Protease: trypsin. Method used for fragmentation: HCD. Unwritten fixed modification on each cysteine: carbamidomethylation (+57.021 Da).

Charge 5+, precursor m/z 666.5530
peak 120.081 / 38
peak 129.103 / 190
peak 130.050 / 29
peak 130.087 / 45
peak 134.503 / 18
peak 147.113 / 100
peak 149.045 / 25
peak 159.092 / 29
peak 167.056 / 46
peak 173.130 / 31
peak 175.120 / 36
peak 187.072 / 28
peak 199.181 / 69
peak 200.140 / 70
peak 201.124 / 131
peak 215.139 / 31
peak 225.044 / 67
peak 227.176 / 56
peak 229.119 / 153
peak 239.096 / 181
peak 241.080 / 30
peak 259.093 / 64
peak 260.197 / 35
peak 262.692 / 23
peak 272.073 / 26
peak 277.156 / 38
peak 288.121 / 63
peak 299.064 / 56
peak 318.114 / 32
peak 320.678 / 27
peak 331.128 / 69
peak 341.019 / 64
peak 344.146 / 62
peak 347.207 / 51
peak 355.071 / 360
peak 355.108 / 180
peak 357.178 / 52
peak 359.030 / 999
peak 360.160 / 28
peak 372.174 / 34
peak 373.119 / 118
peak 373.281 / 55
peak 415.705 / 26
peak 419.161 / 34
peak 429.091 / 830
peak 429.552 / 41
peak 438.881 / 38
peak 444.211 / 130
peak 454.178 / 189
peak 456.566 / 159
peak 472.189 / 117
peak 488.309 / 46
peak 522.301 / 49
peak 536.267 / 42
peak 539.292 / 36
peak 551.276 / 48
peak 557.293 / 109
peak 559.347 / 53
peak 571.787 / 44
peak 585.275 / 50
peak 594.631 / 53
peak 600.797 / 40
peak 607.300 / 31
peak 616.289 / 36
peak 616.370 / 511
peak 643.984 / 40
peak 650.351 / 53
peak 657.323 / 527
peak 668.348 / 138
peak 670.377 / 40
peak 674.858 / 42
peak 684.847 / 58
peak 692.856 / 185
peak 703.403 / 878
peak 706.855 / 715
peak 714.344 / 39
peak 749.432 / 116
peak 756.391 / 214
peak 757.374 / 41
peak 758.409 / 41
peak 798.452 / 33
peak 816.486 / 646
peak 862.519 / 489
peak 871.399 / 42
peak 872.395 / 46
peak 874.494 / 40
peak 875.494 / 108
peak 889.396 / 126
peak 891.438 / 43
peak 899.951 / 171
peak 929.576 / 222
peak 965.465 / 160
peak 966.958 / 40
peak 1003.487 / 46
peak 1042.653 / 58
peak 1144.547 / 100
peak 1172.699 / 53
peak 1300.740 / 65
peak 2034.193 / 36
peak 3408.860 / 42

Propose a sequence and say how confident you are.
AKFPEHTIM[+15.9949]AGNVVTGEMVEELILSGADIIK
Probability: 0.99
Other possibilities: -

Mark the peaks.
120.081,imm. F
129.103,y1-H2O
130.087,y1-NH3
147.113,y1
173.130,internal-VT-CO
187.072,internal-GE
199.181,internal-LI-CO
200.140,b2
201.124,internal-VT
215.139,internal-TI
227.176,internal-LI
229.119,internal-VE
259.093,internal-EE
260.197,y2
288.121,internal-TGE
318.114,internal-GEM
331.128,internal-SGAD
347.207,b3
357.178,internal-GADI
360.160,internal-EMV
373.281,y3
419.161,internal-TGEM
488.309,y4
536.267,b9++
557.293,b16+++
559.347,y5
571.787,b10++
616.370,y6
643.984,b18+++
657.323,b12++
703.403,y7
706.855,b13++
756.391,b14++
816.486,y8
891.438,b17-NH3++
899.951,b17++
929.576,y9
965.465,b18++
1042.653,y10
1300.740,y12

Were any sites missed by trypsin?
The chain stayed uncut after K2, which makes 1.